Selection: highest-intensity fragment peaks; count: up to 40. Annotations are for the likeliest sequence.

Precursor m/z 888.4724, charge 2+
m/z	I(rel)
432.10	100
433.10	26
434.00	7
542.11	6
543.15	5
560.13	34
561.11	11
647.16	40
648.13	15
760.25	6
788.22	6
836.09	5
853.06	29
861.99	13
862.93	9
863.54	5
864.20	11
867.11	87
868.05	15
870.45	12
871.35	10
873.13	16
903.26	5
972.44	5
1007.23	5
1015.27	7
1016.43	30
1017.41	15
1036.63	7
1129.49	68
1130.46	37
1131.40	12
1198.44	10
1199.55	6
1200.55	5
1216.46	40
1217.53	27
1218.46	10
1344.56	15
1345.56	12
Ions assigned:
ion	m/z
y3	432.10
y4	560.13
y5	647.16
y6	760.25
b6	788.22
b7	903.26
b8	1016.43
b9	1129.49
b10	1216.46
b11	1344.56
y3 isotope	433.10
y4 isotope	561.11
y5 isotope	648.13
b8 isotope	1017.41
b9 isotope	1130.46
b10 isotope	1217.53
b11 isotope	1345.56
Best hit: (cam)-VLELYLDLLSQPC(cam)R (tentative, 40%); alternatively something unlisted (tentative, 60%)

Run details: Experimental condition: material: liver. The proteins had been digested by trypsin. The fragments were produced by CID. Fragment m/z values are accurate only to about 0.5.